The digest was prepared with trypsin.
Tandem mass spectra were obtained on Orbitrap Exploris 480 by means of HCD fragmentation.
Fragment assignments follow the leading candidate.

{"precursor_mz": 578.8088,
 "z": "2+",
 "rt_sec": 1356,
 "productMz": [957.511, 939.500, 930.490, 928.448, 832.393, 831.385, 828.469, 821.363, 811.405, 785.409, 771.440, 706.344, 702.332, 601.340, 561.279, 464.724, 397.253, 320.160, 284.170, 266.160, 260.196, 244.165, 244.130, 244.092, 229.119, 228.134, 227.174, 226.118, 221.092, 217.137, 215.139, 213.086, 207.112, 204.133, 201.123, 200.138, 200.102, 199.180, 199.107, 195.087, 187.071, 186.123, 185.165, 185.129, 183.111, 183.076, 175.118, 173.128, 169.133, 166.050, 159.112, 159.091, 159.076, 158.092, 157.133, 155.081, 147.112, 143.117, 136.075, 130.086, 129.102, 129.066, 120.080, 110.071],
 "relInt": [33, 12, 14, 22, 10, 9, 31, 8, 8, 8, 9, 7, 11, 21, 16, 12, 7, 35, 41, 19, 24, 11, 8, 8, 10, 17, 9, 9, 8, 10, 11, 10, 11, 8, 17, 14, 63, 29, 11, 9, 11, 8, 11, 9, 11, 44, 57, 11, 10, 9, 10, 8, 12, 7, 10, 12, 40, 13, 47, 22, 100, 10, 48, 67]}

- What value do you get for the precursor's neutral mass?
  (m/z − 1.00728) × 2 = 1155.603 Da.

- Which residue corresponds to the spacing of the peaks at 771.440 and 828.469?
  gap=57.029; residue=glycine (G); residue mass=57.021

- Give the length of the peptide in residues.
  Length: 11 residues.

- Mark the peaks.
  110.071	imm(H)
120.080	imm(F)
129.102	y1-H2O
130.086	y1-NH3
147.112	y1
183.076	b2-NH3
200.102	b2
228.134	int GGI
244.092	int EGG
266.160	y2-H2O
284.170	y2
397.253	y3
601.340	y5
771.440	y7
828.469	y8
939.500	y9-H2O
957.511	y9

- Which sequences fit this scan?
  AQEGGIGFIHK
Conf.: 0.99

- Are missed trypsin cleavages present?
  None present.

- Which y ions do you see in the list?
  y1, y2, y3, y5, y7, y8 and y9.

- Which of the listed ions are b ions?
  b2.